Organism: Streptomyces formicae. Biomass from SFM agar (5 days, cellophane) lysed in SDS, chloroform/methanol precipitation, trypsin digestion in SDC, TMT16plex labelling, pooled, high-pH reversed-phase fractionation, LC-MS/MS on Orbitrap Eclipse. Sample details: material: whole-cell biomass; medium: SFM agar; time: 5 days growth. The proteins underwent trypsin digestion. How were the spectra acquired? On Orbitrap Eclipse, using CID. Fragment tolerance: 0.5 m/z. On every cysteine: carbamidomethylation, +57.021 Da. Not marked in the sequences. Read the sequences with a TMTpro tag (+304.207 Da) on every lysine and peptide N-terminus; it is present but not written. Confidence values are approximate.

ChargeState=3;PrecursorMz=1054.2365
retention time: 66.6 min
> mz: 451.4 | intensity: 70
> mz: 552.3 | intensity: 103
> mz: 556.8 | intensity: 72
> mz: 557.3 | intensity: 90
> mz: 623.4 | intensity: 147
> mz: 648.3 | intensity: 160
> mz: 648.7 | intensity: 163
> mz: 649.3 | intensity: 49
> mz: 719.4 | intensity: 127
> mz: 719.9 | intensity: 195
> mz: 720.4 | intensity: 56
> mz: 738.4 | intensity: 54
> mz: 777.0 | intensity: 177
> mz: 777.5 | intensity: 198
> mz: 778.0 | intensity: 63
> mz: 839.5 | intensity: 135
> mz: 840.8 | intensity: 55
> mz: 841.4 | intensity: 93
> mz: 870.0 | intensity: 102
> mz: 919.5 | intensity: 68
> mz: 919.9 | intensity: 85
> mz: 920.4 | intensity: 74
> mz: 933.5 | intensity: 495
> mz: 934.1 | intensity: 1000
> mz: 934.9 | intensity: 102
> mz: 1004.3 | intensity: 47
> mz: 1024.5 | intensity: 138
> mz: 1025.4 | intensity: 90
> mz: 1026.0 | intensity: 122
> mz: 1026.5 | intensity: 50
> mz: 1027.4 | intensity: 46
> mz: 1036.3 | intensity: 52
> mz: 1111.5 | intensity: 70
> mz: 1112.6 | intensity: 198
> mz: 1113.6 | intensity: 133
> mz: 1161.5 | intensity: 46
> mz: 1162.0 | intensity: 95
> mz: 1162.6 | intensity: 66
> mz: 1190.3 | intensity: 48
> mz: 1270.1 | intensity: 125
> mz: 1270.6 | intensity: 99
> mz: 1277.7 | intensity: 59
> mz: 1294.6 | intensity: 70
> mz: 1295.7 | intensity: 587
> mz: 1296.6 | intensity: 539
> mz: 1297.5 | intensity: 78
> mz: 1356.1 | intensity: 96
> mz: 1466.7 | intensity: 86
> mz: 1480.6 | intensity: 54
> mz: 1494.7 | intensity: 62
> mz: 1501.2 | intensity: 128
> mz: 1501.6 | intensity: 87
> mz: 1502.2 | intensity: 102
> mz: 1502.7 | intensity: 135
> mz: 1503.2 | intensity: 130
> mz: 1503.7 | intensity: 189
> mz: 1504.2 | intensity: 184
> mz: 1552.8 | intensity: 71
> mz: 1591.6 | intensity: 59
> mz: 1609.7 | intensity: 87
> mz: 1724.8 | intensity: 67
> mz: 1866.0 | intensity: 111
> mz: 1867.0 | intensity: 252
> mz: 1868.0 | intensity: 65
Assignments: 451.4 y1, 552.3 y2, 557.3 b4^2, 623.4 y3, 648.7 y10^2, 719.9 b7^2, 738.4 y4, 777.0 b8^2, 839.5 y5, 841.4 b9^2, 919.9 y15^2, 933.5 b11^2, 1024.5 y7, 1025.4 y7 isotope, 1026.0 b13^2, 1111.5 y8, 1112.6 b4, 1113.6 b4 isotope, 1162.0 b16^2, 1270.1 b18^2, 1277.7 y10-H2O, 1295.7 y10, 1296.6 y10 isotope, 1356.1 b20^2, 1480.6 y12, 1552.8 b8, 1866.0 b11
Proposed peptide: FKVEPLDDQGQPSSGQTN[Deamidated]ATK
Chance of being right: 0.99
Mass error: +0.2 ppm
Cleavages seen: 13 of 20
Protein match: Branched-chain amino acid ABC transporter, amino acid-binding protein (KY5_1964, A0A291Q5U5)
Residues: 82-102
Species: Streptomyces formicae
Neutral mass: 3159.688 Da